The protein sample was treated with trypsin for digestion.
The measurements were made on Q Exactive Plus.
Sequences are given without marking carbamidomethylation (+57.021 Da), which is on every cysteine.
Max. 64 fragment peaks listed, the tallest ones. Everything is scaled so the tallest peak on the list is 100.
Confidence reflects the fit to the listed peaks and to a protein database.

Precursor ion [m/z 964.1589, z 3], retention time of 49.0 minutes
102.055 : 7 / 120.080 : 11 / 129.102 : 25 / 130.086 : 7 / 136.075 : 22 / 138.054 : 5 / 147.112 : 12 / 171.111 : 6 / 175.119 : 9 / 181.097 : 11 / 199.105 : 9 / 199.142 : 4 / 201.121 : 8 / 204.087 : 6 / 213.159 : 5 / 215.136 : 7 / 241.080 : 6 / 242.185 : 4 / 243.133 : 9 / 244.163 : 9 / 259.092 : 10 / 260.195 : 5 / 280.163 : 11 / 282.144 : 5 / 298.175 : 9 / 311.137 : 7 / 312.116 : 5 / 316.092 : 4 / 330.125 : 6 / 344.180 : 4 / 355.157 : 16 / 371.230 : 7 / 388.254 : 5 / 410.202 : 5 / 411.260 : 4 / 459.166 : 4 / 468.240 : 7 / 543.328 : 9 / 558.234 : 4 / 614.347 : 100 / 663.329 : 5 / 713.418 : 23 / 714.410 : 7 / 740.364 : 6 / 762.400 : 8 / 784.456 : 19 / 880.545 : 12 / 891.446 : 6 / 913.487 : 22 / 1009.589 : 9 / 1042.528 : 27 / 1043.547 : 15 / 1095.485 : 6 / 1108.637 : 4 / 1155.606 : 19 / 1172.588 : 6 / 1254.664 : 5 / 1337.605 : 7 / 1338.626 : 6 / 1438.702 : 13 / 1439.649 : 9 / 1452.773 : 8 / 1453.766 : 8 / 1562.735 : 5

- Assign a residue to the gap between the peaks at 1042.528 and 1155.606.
  Gap 113.078: leucine or isoleucine (L/I), residue mass 113.084.

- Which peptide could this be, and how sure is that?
  LKEEYVEGM[Oxidation]LETPTVIEEAVPEQLK
Confidence: 0.99

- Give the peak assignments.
  m/z 147.112: y1
m/z 260.195: y2
m/z 388.254: y3
m/z 614.347: y5
m/z 713.418: y6
m/z 784.456: y7
m/z 913.487: y8
m/z 1042.528: y9
m/z 1155.606: y10
m/z 1254.664: y11
m/z 1452.773: y13
m/z 242.185: b2
m/z 371.230: b3
m/z 663.329: b5
m/z 762.400: b6
m/z 891.446: b7
m/z 1095.485: b9
m/z 1337.605: b11
m/z 1438.702: b12
m/z 129.102: y1-H2O
m/z 130.086: y1-NH3
m/z 171.111: internal AV
m/z 181.097: internal TP-H2O
m/z 199.105: internal TP
m/z 201.121: internal TV
m/z 213.159: internal VI
m/z 215.136: internal LE-CO
m/z 241.080: internal EE-H2O
m/z 243.133: internal LE
m/z 259.092: internal EE
m/z 280.163: internal PTV-H2O
m/z 298.175: internal PTV
m/z 312.116: internal EEA-H2O
m/z 330.125: internal EEA
m/z 344.180: internal LET
m/z 355.157: internal PEQ
m/z 411.260: internal PTVI
m/z 468.240: internal PEQL
m/z 102.055: E immonium
m/z 136.075: Y immonium
m/z 1453.766: y13 13C

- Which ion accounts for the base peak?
  Assignment for m/z 614.347: y5, i.e. the last 5 residues (PEQLK), charge 1+.

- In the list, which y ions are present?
  y1, y2, y3, y5, y6, y7, y8, y9, y10, y11 and y13.

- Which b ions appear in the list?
  b2, b3, b5, b6, b7, b9, b11 and b12.

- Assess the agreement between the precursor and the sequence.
  Calculation gives m/z 964.1596, hence an error of -0.7 ppm.